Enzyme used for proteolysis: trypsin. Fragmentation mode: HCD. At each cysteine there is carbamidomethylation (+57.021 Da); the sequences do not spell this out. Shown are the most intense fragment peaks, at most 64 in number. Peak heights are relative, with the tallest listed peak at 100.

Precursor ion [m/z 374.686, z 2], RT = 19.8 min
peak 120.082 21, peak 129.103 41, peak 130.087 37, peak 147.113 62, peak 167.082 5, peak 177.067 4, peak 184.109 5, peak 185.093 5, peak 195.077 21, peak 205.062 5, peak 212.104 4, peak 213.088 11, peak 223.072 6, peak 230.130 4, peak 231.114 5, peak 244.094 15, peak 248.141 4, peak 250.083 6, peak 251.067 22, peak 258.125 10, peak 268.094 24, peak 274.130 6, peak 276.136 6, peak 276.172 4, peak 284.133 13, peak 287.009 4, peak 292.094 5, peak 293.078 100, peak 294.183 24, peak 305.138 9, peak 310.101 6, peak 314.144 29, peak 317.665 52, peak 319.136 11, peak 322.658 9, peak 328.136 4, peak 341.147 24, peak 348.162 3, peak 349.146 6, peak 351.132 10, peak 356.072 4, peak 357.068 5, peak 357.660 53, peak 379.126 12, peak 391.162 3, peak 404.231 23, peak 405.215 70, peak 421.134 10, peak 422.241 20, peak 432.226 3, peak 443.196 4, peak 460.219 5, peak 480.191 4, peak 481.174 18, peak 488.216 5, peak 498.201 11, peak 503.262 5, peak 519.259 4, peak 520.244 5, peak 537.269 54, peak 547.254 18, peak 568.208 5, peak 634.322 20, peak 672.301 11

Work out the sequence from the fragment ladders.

Taking the precursor at m/z 374.686 with its charge of 2+, we get a neutral mass of 747.357 Da.

y ions read from the C-terminal end; the starting point is water plus a proton (19.018):
y1 147.113: +128.095 = K
y2 294.183: +147.070 = F
y3 422.241: +128.058 = Q
y4 537.269: +115.028 = D
y5 634.322: +97.053 = P
Step from the final y ion to the whole peptide (MH+): 114.04 = N

Record: peptide NPDQFK, matched; mass 747.355 Da, calculated.

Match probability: 0.99
Matched peaks:
F immonium: 120.082
y1-H2O: 129.103
y1-NH3: 130.087
y1: 147.113
a2: 184.109
internal-PD-CO: 185.093
b2-NH3: 195.077
b2: 212.104
internal-PD: 213.088
internal-DQ: 244.094
internal-QF-CO: 248.141
internal-QF: 276.136
y2-H2O: 276.172
y2: 294.183
y5^2: 317.665
internal-PDQ: 341.147
internal-DQF: 391.162
y3-H2O: 404.231
y3-NH3: 405.215
y3: 422.241
internal-PDQF: 488.216
y4-H2O: 519.259
y4-NH3: 520.244
y4: 537.269
y5: 634.322